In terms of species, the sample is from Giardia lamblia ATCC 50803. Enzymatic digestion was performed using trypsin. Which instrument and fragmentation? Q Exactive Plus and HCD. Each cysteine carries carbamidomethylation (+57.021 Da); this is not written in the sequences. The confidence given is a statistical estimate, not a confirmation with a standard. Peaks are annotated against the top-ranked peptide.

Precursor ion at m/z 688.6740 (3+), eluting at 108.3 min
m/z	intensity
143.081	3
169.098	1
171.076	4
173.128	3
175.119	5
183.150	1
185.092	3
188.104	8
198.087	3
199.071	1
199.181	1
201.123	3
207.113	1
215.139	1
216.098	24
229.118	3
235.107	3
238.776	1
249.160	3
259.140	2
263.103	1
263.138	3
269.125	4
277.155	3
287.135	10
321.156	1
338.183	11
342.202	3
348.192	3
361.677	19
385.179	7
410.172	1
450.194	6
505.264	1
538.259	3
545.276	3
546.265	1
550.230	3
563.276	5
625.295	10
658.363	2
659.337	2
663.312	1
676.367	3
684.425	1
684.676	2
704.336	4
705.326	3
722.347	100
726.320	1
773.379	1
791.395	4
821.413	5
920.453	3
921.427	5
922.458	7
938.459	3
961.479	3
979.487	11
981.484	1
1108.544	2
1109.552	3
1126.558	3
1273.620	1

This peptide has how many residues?
A total of 18 residues.

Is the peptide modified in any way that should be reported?
The answer is no.

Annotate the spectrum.
int. TV-CO (173.13), y1+ (175.12), int. PS (185.09), a2+ (188.10), b2-H2O+ (198.09), b2-NH3+ (199.07), int. TV (201.12), int. AY-CO (207.11), b2+ (216.10), int. ID (229.12), int. AY (235.11), int. YL-CO (249.16), a3+ (259.14), int. DF (263.10), b3-H2O+ (269.13), int. YL (277.16), b3+ (287.14), y2-NH3+ (321.16), y2+ (338.18), int. LID (342.20), int. AYL (348.19), y6++ (361.68), int. DFF (410.17), b4+ (450.19), int. YLID (505.26), y4+ (538.26), b5-H2O+ (545.28), b5+ (563.28), y5+ (625.30), b6-H2O+ (658.36), b6-NH3+ (659.34), b6+ (676.37), y6-H2O+ (704.34), y6-NH3+ (705.33), y6+ (722.35), b7-H2O+ (773.38), b7+ (791.40), y7+ (821.41), b8-H2O+ (920.45), b8-NH3+ (921.43), y8+ (922.46), b8+ (938.46), y9-H2O+ (961.48), y9+ (979.49), y10-H2O+ (1108.54), y10+ (1126.56), y11+ (1273.62)

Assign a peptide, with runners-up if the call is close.
NTAYLIDFFGTVPSAEYR [very high, 99%]

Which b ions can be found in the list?
b2, b3, b4, b5, b6, b7 and b8.

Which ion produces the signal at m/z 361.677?
That peak, m/z 361.677, is y6++: the last 6 residues (PSAEYR), charge 2+.